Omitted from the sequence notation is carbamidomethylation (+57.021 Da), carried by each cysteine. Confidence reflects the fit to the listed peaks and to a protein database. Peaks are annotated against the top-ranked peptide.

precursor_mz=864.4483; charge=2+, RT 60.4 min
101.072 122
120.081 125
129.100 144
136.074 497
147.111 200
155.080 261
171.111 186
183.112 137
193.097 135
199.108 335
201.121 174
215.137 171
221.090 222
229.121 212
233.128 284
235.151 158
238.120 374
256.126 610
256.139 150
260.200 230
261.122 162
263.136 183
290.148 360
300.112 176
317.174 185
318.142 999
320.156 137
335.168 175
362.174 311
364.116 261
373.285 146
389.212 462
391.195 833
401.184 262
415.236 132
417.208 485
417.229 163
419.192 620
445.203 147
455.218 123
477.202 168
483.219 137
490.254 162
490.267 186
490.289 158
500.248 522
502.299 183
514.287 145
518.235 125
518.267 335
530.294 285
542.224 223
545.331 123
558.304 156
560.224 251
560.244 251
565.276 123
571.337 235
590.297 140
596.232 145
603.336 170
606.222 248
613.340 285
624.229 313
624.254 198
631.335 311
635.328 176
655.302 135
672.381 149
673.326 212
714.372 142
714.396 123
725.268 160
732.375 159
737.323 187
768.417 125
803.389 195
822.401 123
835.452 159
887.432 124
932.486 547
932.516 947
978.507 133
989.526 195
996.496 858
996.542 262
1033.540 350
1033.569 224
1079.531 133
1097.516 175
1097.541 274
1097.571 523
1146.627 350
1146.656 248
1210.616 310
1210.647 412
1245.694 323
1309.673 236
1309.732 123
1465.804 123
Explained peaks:
129.100 → y1-H2O
136.074 → imm. Y
147.111 → y1
171.111 → a2
199.108 → b2
238.120 → b3-H2O
256.126 → b3
260.200 → y2
318.142 → int(PGY)
362.174 → int(TPY)
364.116 → int(TM[+15.9949]D)
373.285 → y3
391.195 → a4
401.184 → b4-H2O
419.192 → b4
477.202 → int(TM[+15.9949]DL)
490.267 → a5
500.248 → b5-H2O
518.267 → b5
530.294 → int(PGYVI)
613.340 → b6-H2O
624.229 → int(PYTM[+15.9949]D)
631.335 → b6
714.372 → b7-H2O
737.323 → int(PYTM[+15.9949]DL)
835.452 → y7-CH4SO
978.507 → y8-H2O
996.496 → y8
1079.531 → y9-H2O
1097.541 → y9
1210.647 → y10
1309.732 → y11
Assignment: TPGYVITPYTM[+15.9949]DLLK (firm)
Elemental formula: C80H126N16O24S | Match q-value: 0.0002 | Source protein: Glutamine--tRNA ligase (Qars1, Q8BML9) | Protein's organism: Mus musculus | Neutral mass: 1726.882 Da

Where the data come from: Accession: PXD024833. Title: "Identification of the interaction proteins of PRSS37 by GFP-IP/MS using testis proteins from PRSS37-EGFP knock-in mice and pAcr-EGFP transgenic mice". Sample organism: Mus musculus. Sample details: material: testis; genotype: PRSS37-EGFP knock-in heterozygous; extract: anti-GFP immunoprecipitation. Digested with trypsin. Which instrument? TripleTOF 5600.